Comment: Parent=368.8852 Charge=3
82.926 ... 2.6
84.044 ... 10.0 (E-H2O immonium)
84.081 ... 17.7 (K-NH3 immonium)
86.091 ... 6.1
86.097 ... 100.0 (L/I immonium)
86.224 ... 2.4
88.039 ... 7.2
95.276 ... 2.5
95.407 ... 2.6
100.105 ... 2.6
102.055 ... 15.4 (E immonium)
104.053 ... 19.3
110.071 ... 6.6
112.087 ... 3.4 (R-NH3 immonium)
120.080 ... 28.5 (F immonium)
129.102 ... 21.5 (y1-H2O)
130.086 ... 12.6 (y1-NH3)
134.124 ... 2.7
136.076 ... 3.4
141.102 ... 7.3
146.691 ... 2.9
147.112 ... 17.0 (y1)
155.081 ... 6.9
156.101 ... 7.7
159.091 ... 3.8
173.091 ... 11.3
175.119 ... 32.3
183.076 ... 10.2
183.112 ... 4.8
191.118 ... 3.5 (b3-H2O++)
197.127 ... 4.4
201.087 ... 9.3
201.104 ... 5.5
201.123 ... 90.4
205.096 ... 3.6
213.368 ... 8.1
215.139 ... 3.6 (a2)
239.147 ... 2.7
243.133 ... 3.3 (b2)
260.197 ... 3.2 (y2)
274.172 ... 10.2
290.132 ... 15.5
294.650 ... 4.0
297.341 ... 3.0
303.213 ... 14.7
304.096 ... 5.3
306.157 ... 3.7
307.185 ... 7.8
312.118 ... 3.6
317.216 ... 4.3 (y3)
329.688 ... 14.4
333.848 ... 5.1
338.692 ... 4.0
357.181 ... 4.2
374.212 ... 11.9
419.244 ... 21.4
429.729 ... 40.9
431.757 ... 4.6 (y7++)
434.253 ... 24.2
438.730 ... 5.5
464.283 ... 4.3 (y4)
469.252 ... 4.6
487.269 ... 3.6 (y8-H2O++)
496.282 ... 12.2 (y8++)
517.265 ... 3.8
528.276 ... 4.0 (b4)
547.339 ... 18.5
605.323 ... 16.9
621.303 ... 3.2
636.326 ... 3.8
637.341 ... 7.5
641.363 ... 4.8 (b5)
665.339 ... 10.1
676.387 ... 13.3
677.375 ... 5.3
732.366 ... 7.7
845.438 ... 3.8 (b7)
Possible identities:
1. LERELFGLK (firm)
Chemical formula: C51H85N13O14 | Theoretical neutral mass: 1103.6339 Da | Precursor error: -0.1 ppm | Matched intensity: 33% | Bonds covered: 7 of 8 | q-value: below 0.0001 | Source protein: Dihydroorotate dehydrogenase (quinone) (pyrD, A0ABY0ULW7) | Order not shown by the fragments: R3-E4

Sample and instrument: Species sampled: Maribacter sp. MAR_2009_72. The sample: strain: MAR_2009_72 (DSM 29384); material: cells; medium: HaHa_100V with 0.3 g/L casamino acids; treatment: galactose; dose: 2 g/L; time: harvest at OD600 0.25. enzyme=trypsin. Fragment spectra were generated by HCD and measured on Q Exactive HF.